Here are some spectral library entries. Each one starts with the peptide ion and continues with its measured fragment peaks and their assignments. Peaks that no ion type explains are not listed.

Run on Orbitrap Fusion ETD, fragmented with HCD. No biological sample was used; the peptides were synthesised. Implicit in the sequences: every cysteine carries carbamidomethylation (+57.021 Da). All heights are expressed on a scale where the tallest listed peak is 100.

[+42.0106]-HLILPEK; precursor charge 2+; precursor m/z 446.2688
m=102.055;h=2 imm E
m=110.071;h=30 imm H
m=129.102;h=17 y(1)-H2O
m=130.086;h=18 y(1)-NH3
m=147.113;h=30 y(1)
m=152.082;h=57 a(1)
m=180.077;h=100 b(1)
m=199.108;h=3 int PE-CO
m=199.181;h=3 int LI-CO
m=211.144;h=1 int LP
m=227.102;h=12 int PE
m=227.175;h=7 int LI
m=258.145;h=5 y(2)-H2O
m=265.165;h=2 a(2)
m=276.155;h=6 y(2)
m=293.160;h=44 b(2)
m=340.186;h=2 int LPE
m=340.259;h=1 int LIL
m=355.196;h=5 y(3)-H2O
m=373.208;h=93 y(3)
m=378.250;h=4 a(3)
m=406.245;h=30 b(3)
m=437.262;h=6 precursor-H2O²⁺
m=468.280;h=2 y(4)-H2O
m=486.292;h=22 y(4)
m=501.317;h=2 b(4)-H2O
m=519.329;h=18 b(4)
m=599.376;h=14 y(5)
m=712.460;h=32 y(6)
Confidence: 90%

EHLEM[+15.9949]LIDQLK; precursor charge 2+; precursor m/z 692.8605
m=110.071;h=11 imm H
m=129.102;h=40 y(1)-H2O
m=147.113;h=34 y(1)
m=249.098;h=52 b(2)-H2O
m=267.108;h=66 b(2)
m=362.184;h=14 b(3)-H2O
m=380.194;h=38 b(3)
m=503.284;h=37 y(4)
m=616.366;h=16 y(5)
m=628.332;h=28 y(10)²⁺
m=638.262;h=13 b(5)-H2O
m=660.867;h=33 precursor-CH4SO²⁺
m=683.856;h=100 precursor-H2O²⁺
m=876.482;h=15 y(7)
m=1005.543;h=44 y(8)
m=1118.624;h=51 y(9)
Confidence: 99%